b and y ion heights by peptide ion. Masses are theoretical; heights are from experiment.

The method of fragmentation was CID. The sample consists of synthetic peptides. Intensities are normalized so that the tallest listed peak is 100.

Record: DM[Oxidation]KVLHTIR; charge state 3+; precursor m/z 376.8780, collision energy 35
175.12,7 (y1) | 195.13,1 (y3²⁺) | 196.09,1 (b3²⁺) | 263.66,55 (y4²⁺) | 288.20,31 (y2) | 302.16,10 (b5²⁺)
320.20,20 (y5²⁺) | 369.73,30 (y6²⁺) | 370.69,14 (b6²⁺) | 389.25,100 (y3) | 391.16,5 (b3) | 421.22,8 (b7²⁺)
433.78,98 (y7²⁺) | 490.23,12 (b4) | 507.30,16 (y8²⁺) | 526.31,20 (y4) | 603.32,7 (b5) | 639.39,7 (y5)
738.46,5 (y6) | 740.38,1 (b6)

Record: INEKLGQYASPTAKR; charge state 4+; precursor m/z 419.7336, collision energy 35
152.11,1 (y2²⁺) | 159.10,1 (y4³⁺) | 175.12,1 (y1) | 187.63,1 (y3²⁺) | 191.46,1 (y5³⁺) | 220.47,1 (y6³⁺)
228.13,4 (b2) | 238.15,1 (y4²⁺) | 243.14,1 (b4²⁺) | 244.15,1 (y7³⁺) | 286.68,3 (y5²⁺) | 298.50,2 (y8³⁺)
299.68,1 (b5²⁺) | 303.21,1 (y2) | 328.19,1 (b6²⁺) | 330.20,2 (y6²⁺) | 341.19,1 (y9³⁺) | 357.18,2 (b3)
360.19,1 (y10³⁺) | 365.71,4 (y7²⁺) | 374.25,1 (y3) | 392.22,1 (b7²⁺) | 397.89,2 (y11³⁺) | 447.25,13 (y8²⁺)
473.75,1 (b8²⁺) | 475.30,1 (y4) | 483.60,36 (y13³⁺) | 485.27,1 (b4) | 501.27,1 (b14³⁺) | 509.27,1 (b9²⁺)
511.27,1 (y9²⁺) | 521.61,100 (y14³⁺) | 539.79,3 (y10²⁺) | 552.79,1 (b10²⁺) | 572.35,2 (y5) | 596.33,2 (y11²⁺)
598.36,1 (b5) | 601.31,1 (b11²⁺) | 651.84,1 (b12²⁺) | 655.38,1 (b6) | 659.38,1 (y6) | 660.38,2 (y12²⁺)
724.90,1 (y13²⁺) | 730.42,1 (y7) | 751.40,1 (b14²⁺) | 783.44,1 (b7) | 893.48,1 (y8) | 1017.54,1 (b9)

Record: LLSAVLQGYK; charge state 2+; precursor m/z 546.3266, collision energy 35
227.18,18 (b2) | 310.18,2 (y2) | 314.21,4 (b3) | 354.21,1 (y6²⁺) | 367.20,18 (y3) | 385.24,2 (b4)
389.73,1 (y7²⁺) | 433.24,4 (y8²⁺) | 484.31,9 (b5) | 489.78,2 (y9²⁺) | 495.26,12 (y4) | 597.40,7 (b6)
608.34,18 (y5) | 707.41,14 (y6) | 725.46,7 (b7) | 778.45,9 (y7) | 782.48,2 (b8) | 865.48,100 (y8)
945.54,9 (b9) | 978.56,2 (y9)

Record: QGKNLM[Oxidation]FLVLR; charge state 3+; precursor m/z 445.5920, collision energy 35
144.61,1 (y2²⁺) | 175.12,7 (y1) | 186.09,2 (b2) | 194.14,2 (y3²⁺) | 250.68,6 (y4²⁺) | 271.16,2 (b5²⁺)
288.20,23 (y2) | 314.18,6 (b3) | 324.22,20 (y5²⁺) | 344.68,11 (b6²⁺) | 387.27,100 (y3) | 397.73,16 (y6²⁺)
428.23,28 (b4) | 454.28,8 (y7²⁺) | 474.75,10 (b8²⁺) | 500.36,36 (y4) | 511.30,2 (y8²⁺) | 524.29,28 (b9²⁺)
541.31,5 (b5) | 575.34,11 (y9²⁺) | 580.83,3 (b10²⁺) | 603.85,23 (y10²⁺) | 647.42,60 (y5) | 688.34,2 (b6)
794.46,2 (y6) | 835.41,1 (b7) | 948.50,1 (b8) | 1021.59,1 (y8)

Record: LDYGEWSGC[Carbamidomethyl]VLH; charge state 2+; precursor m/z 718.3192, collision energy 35
229.12,1 (b2) | 269.16,3 (y2) | 368.23,5 (y3) | 392.18,5 (b3) | 429.70,1 (y7²⁺) | 449.20,6 (b4)
494.22,1 (y8²⁺) | 522.73,2 (y9²⁺) | 528.26,11 (y4) | 578.25,36 (b5) | 585.28,53 (y5) | 604.26,81 (y10²⁺)
661.78,17 (y11²⁺) | 672.31,82 (y6) | 764.33,35 (b6) | 851.36,23 (b7) | 858.39,100 (y7) | 908.38,7 (b8)
987.44,20 (y8) | 1044.46,38 (y9) | 1068.41,6 (b9) | 1167.48,6 (b10) | 1207.52,14 (y10) | 1280.56,9 (b11)
1322.55,3 (y11)

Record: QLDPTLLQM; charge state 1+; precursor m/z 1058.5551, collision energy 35
357.18,2 (b3) | 391.20,4 (y3) | 454.23,1 (b4) | 504.29,3 (y4) | 555.28,4 (b5) | 605.33,4 (y5)
668.36,53 (b6) | 702.39,68 (y6) | 781.45,100 (b7) | 817.41,22 (y7) | 909.50,84 (b8) | 930.50,2 (y8)

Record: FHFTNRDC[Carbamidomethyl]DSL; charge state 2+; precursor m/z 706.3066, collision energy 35
219.13,1 (y2) | 285.13,67 (b2) | 324.15,1 (b5²⁺) | 334.16,1 (y3) | 383.16,1 (y6²⁺) | 432.20,31 (b3)
440.18,1 (y7²⁺) | 459.71,1 (b7²⁺) | 490.71,1 (y8²⁺) | 494.19,5 (y4) | 533.25,4 (b4) | 539.73,8 (b8²⁺)
564.24,1 (y9²⁺) | 597.24,55 (b9²⁺) | 609.22,4 (y5) | 632.77,37 (y10²⁺) | 640.76,59 (b10²⁺) | 647.29,3 (b5)
765.32,5 (y6) | 803.39,6 (b6) | 879.36,11 (y7) | 918.42,11 (b7) | 980.41,39 (y8) | 1078.45,1 (b8)
1127.48,100 (y9) | 1193.48,2 (b9) | 1280.51,1 (b10)

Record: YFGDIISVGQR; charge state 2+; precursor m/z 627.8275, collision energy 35
175.12,1 (y1) | 303.18,4 (y2) | 311.14,17 (b2) | 330.20,1 (y6²⁺) | 360.20,38 (y3) | 368.16,5 (b3)
444.25,1 (y8²⁺) | 459.27,16 (y4) | 472.76,1 (y9²⁺) | 483.19,20 (b4) | 546.30,100 (y10²⁺) | 546.30,100 (y5)
596.27,37 (b5) | 659.38,78 (y6) | 709.36,38 (b6) | 772.47,22 (y7) | 796.39,6 (b7) | 887.49,7 (y8)
895.46,11 (b8) | 944.52,70 (y9) | 952.48,3 (b9) | 1080.54,3 (b10) | 1091.58,3 (y10)